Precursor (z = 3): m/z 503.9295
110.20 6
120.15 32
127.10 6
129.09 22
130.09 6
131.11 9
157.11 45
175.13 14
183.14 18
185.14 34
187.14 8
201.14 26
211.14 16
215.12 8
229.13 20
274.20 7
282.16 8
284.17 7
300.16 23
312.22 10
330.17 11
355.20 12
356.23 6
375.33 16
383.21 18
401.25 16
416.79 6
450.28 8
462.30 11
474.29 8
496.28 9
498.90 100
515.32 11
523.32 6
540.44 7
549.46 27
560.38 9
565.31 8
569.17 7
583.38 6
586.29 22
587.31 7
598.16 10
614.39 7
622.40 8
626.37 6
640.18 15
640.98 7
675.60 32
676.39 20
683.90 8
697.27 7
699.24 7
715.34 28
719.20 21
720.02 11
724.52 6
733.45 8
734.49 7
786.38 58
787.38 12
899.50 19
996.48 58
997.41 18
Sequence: IADLTPLAEAC[Carbamidomethyl]HAK
ID confidence: confident
Mods: carbamidomethylation on C11
Precursor error: +0.6 ppm
Cleavages seen: 10 of 13
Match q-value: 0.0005
From protein: Probable glycine dehydrogenase (decarboxylating) subunit 1 (gcvPA, A0ABU5LTW5)
Position in protein: 220-233
Observed mass: 1508.767 Da
Order not fixed by the main ion series: I1-A2, H12-K14
Assigned peaks: 355.20 is y3 +HAK, 515.32 is y4 +C[Carbamidomethyl], 586.29 is y5 +A, 715.34 is y6 +E, 786.38 is y7 +A, 899.50 is y8 +L, 450.28 is y8 2+, 996.48 is y9 +P, 498.90 is y9 2+, 549.46 is y10 2+ +T, 185.14 is b2 +IA, 300.16 is b3 +D, 724.52 is b7, 129.09 is y1-H2O, 201.14 is y2-NH3, 697.27 is y6-H2O, 540.44 is y10-H2O 2+, 282.16 is b3-H2O, 496.28 is b5-H2O, 157.11 is a2, 583.38 is a6, 110.20 is Imm-H, 587.31 is y5 13C, 787.38 is y7 13C, 997.41 is y9 13C

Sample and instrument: Organisms in this study: Rhizobium sp. Leaf68 and Sphingomonas sp. Leaf257. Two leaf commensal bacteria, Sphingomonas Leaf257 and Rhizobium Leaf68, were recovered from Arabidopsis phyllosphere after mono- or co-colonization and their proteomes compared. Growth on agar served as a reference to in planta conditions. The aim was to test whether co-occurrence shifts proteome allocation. Cell pellets lysed in urea with sonication, reduced, alkylated, trypsin digested, C18 desalted; analysed by nanoUPLC on Orbitrap Fusion Tribrid, 3% ACN/0.1% FA resolubilization. Cleavage enzyme: trypsin. Which instrument and fragmentation? Orbitrap Fusion and HCD. Fragment m/z values are accurate only to about 0.5.